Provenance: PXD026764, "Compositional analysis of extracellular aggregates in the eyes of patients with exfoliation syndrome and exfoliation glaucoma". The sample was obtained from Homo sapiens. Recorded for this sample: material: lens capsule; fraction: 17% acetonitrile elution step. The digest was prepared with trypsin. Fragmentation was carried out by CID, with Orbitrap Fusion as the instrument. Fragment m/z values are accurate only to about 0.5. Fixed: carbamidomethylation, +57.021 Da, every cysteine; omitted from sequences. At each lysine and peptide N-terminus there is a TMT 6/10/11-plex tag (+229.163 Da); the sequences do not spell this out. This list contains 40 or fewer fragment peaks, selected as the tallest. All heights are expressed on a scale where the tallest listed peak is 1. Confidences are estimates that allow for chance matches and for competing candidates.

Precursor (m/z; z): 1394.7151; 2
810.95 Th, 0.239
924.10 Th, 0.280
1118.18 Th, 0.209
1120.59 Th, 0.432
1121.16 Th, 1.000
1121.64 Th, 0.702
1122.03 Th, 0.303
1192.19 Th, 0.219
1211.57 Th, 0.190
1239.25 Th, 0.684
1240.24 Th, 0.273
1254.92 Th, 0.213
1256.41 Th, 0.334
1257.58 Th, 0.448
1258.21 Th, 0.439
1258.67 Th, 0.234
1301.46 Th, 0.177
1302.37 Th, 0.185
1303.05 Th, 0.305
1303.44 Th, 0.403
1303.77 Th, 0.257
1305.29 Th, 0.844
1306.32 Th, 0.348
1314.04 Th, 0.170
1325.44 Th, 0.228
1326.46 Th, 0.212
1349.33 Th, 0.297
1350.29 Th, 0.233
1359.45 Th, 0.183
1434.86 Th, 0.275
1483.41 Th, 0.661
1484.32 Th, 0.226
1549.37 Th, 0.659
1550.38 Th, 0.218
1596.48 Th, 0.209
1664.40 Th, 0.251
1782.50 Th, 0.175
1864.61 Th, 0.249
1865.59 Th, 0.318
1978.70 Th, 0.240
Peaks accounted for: y11 = 1192.19, y12 = 1305.29, y14 = 1549.37, y15 = 1664.40, y17 = 1864.61, b7 = 810.95, b8 = 924.10, b11 = 1239.25, b13 = 1483.41, b14 = 1596.48, b16 = 1782.50, y10-17 = 1118.18, b11 13C = 1240.24, y12 13C = 1306.32, b13 13C = 1484.32, y14 13C = 1550.38, y17 13C = 1865.59
Possible identities:
1. GEAGPAVLSIDEDIGEQFAAVSLDR [75%]